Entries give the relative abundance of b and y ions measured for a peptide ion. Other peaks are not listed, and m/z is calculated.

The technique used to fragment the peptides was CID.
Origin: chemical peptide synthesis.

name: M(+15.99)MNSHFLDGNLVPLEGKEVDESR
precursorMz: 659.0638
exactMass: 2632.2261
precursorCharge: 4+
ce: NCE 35
peaks:
  - m_z: 262.151
    int: 46
    assignment: "y2+"
  - m_z: 279.083
    int: 9
    assignment: "b2+"
  - m_z: 288.147
    int: 2
    assignment: "y7+++"
  - m_z: 303.148
    int: 2
    assignment: "y5++"
  - m_z: 307.154
    int: 1
    assignment: "y8+++"
  - m_z: 309.112
    int: 6
    assignment: "b5++"
  - m_z: 350.168
    int: 3
    assignment: "y9+++"
  - m_z: 382.646
    int: 44
    assignment: "b6++"
  - m_z: 387.863
    int: 5
    assignment: "y10+++"
  - m_z: 391.194
    int: 66
    assignment: "y3+"
  - m_z: 393.126
    int: 14
    assignment: "b3+"
  - m_z: 420.214
    int: 182
    assignment: "y11+++"
  - m_z: 439.188
    int: 31
    assignment: "b7++"
  - m_z: 453.237
    int: 45
    assignment: "y12+++"
  - m_z: 460.228
    int: 41
    assignment: "y8++"
  - m_z: 480.158
    int: 5
    assignment: "b4+"
  - m_z: 496.702
    int: 61
    assignment: "b8++"
  - m_z: 506.221
    int: 20
    assignment: "y4+"
  - m_z: 524.749
    int: 18
    assignment: "y9++"
  - m_z: 525.213
    int: 47
    assignment: "b9++"
  - m_z: 547.953
    int: 6
    assignment: "y15+++"
  - m_z: 581.291
    int: 37
    assignment: "y10++"
  - m_z: 582.234
    int: 213
    assignment: "b10++"
  - m_z: 605.289
    int: 28
    assignment: "y5+"
  - m_z: 617.217
    int: 53
    assignment: "b5+"
  - m_z: 629.817
    int: 999
    assignment: "y11++"
  - m_z: 638.776
    int: 249
    assignment: "b11++"
  - m_z: 673.013
    int: 16
    assignment: "y18+++"
  - m_z: 679.352
    int: 454
    assignment: "y12++"
  - m_z: 688.310
    int: 200
    assignment: "b12++"
  - m_z: 718.699
    int: 9
    assignment: "y19+++"
  - m_z: 734.332
    int: 32
    assignment: "y6+"
  - m_z: 735.894
    int: 86
    assignment: "y13++"
  - m_z: 736.837
    int: 39
    assignment: "b13++"
  - m_z: 748.354
    int: 40
    assignment: "b20+++"
  - m_z: 764.285
    int: 26
    assignment: "b6+"
  - m_z: 785.724
    int: 133
    assignment: "y21+++"
  - m_z: 791.368
    int: 16
    assignment: "b21+++"
  - m_z: 792.915
    int: 56
    assignment: "y14++"
  - m_z: 793.379
    int: 56
    assignment: "b14++"
  - m_z: 820.379
    int: 8
    assignment: "b22+++"
  - m_z: 821.426
    int: 53
    assignment: "y15++"
  - m_z: 829.404
    int: 8
    assignment: "y22+++"
  - m_z: 857.900
    int: 16
    assignment: "b15++"
  - m_z: 862.427
    int: 6
    assignment: "y7+"
  - m_z: 877.370
    int: 22
    assignment: "b7+"
  - m_z: 878.939
    int: 170
    assignment: "y16++"
  - m_z: 886.411
    int: 20
    assignment: "b16++"
  - m_z: 919.448
    int: 17
    assignment: "y8+"
  - m_z: 935.481
    int: 65
    assignment: "y17++"
  - m_z: 950.458
    int: 4
    assignment: "b17++"
  - m_z: 992.396
    int: 26
    assignment: "b8+"
  - m_z: 1009.015
    int: 8
    assignment: "y18++"
  - m_z: 1048.491
    int: 9
    assignment: "y9+"
  - m_z: 1049.418
    int: 11
    assignment: "b9+"
  - m_z: 1064.514
    int: 3
    assignment: "b19++"
  - m_z: 1077.545
    int: 1
    assignment: "y19++"
  - m_z: 1122.027
    int: 5
    assignment: "b20++"
  - m_z: 1161.575
    int: 2
    assignment: "y10+"
  - m_z: 1163.461
    int: 21
    assignment: "b10+"
  - m_z: 1258.627
    int: 24
    assignment: "y11+"
  - m_z: 1276.545
    int: 25
    assignment: "b11+"
  - m_z: 1357.696
    int: 7
    assignment: "y12+"
  - m_z: 1375.613
    int: 33
    assignment: "b12+"

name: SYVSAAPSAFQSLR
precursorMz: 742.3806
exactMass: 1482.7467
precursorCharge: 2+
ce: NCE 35
peaks:
  - m_z: 251.103
    int: 16
    assignment: "b2+"
  - m_z: 288.203
    int: 13
    assignment: "y2+"
  - m_z: 350.171
    int: 21
    assignment: "b3+"
  - m_z: 375.235
    int: 14
    assignment: "y3+"
  - m_z: 437.203
    int: 21
    assignment: "b4+"
  - m_z: 453.246
    int: 8
    assignment: "y8++"
  - m_z: 503.294
    int: 27
    assignment: "y4+"
  - m_z: 508.240
    int: 61
    assignment: "b5+"
  - m_z: 524.283
    int: 9
    assignment: "y10++"
  - m_z: 567.799
    int: 18
    assignment: "y11++"
  - m_z: 579.277
    int: 340
    assignment: "b6+"
  - m_z: 617.333
    int: 101
    assignment: "y12++"
  - m_z: 650.362
    int: 47
    assignment: "y5+"
  - m_z: 676.330
    int: 7
    assignment: "b7+"
  - m_z: 721.399
    int: 53
    assignment: "y6+"
  - m_z: 763.362
    int: 8
    assignment: "b8+"
  - m_z: 808.431
    int: 10
    assignment: "y7+"
  - m_z: 834.399
    int: 31
    assignment: "b9+"
  - m_z: 905.484
    int: 999
    assignment: "y8+"
  - m_z: 976.521
    int: 261
    assignment: "y9+"
  - m_z: 981.468
    int: 11
    assignment: "b10+"
  - m_z: 1047.558
    int: 54
    assignment: "y10+"
  - m_z: 1109.526
    int: 22
    assignment: "b11+"
  - m_z: 1134.590
    int: 117
    assignment: "y11+"
  - m_z: 1196.558
    int: 10
    assignment: "b12+"
  - m_z: 1233.659
    int: 7
    assignment: "y12+"
  - m_z: 1309.642
    int: 25
    assignment: "b13+"

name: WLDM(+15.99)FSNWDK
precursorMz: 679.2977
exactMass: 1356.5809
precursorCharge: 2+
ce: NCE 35
peaks:
  - m_z: 262.140
    int: 49
    assignment: "y2+"
  - m_z: 300.171
    int: 132
    assignment: "b2+"
  - m_z: 415.198
    int: 48
    assignment: "b3+"
  - m_z: 448.219
    int: 86
    assignment: "y3+"
  - m_z: 472.203
    int: 12
    assignment: "y7++"
  - m_z: 529.716
    int: 24
    assignment: "y8++"
  - m_z: 562.233
    int: 153
    assignment: "b4+"
  - m_z: 562.262
    int: 153
    assignment: "y4+"
  - m_z: 586.258
    int: 27
    assignment: "y9++"
  - m_z: 649.294
    int: 199
    assignment: "y5+"
  - m_z: 709.301
    int: 55
    assignment: "b5+"
  - m_z: 796.333
    int: 168
    assignment: "b6+"
  - m_z: 796.362
    int: 168
    assignment: "y6+"
  - m_z: 910.376
    int: 40
    assignment: "b7+"
  - m_z: 943.398
    int: 126
    assignment: "y7+"
  - m_z: 1058.425
    int: 999
    assignment: "y8+"
  - m_z: 1096.456
    int: 56
    assignment: "b8+"
  - m_z: 1171.509
    int: 91
    assignment: "y9+"
  - m_z: 1211.483
    int: 102
    assignment: "b9+"

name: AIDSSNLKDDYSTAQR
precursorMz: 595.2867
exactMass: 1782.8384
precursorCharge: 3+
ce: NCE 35
peaks:
  - m_z: 175.119
    int: 4
    assignment: "y1+"
  - m_z: 185.128
    int: 33
    assignment: "b2+"
  - m_z: 238.135
    int: 6
    assignment: "y4++"
  - m_z: 281.651
    int: 10
    assignment: "y5++"
  - m_z: 300.155
    int: 20
    assignment: "b3+"
  - m_z: 303.178
    int: 12
    assignment: "y2+"
  - m_z: 363.182
    int: 11
    assignment: "y6++"
  - m_z: 374.215
    int: 48
    assignment: "y3+"
  - m_z: 387.187
    int: 7
    assignment: "b4+"
  - m_z: 415.224
    int: 5
    assignment: "b8++"
  - m_z: 420.696
    int: 4
    assignment: "y7++"
  - m_z: 474.219
    int: 9
    assignment: "b5+"
  - m_z: 475.262
    int: 68
    assignment: "y4+"
  - m_z: 478.209
    int: 5
    assignment: "y8++"
  - m_z: 530.251
    int: 32
    assignment: "b10++"
  - m_z: 542.257
    int: 35
    assignment: "y9++"
  - m_z: 562.294
    int: 134
    assignment: "y5+"
  - m_z: 611.783
    int: 51
    assignment: "b11++"
  - m_z: 655.299
    int: 60
    assignment: "b12++"
  - m_z: 655.820
    int: 60
    assignment: "y11++"
  - m_z: 699.336
    int: 50
    assignment: "y12++"
  - m_z: 701.346
    int: 16
    assignment: "b7+"
  - m_z: 705.823
    int: 13
    assignment: "b13++"
  - m_z: 725.358
    int: 29
    assignment: "y6+"
  - m_z: 742.852
    int: 134
    assignment: "y13++"
  - m_z: 800.366
    int: 999
    assignment: "y14++"
  - m_z: 805.371
    int: 18
    assignment: "b15++"
  - m_z: 829.441
    int: 4
    assignment: "b8+"
  - m_z: 840.385
    int: 7
    assignment: "y7+"
  - m_z: 856.908
    int: 7
    assignment: "y15++"
  - m_z: 944.468
    int: 6
    assignment: "b9+"
  - m_z: 955.412
    int: 14
    assignment: "y8+"
  - m_z: 1059.495
    int: 12
    assignment: "b10+"
  - m_z: 1083.506
    int: 1
    assignment: "y9+"
  - m_z: 1196.591
    int: 2
    assignment: "y10+"
  - m_z: 1222.559
    int: 9
    assignment: "b11+"
  - m_z: 1309.591
    int: 1
    assignment: "b12+"
  - m_z: 1310.634
    int: 1
    assignment: "y11+"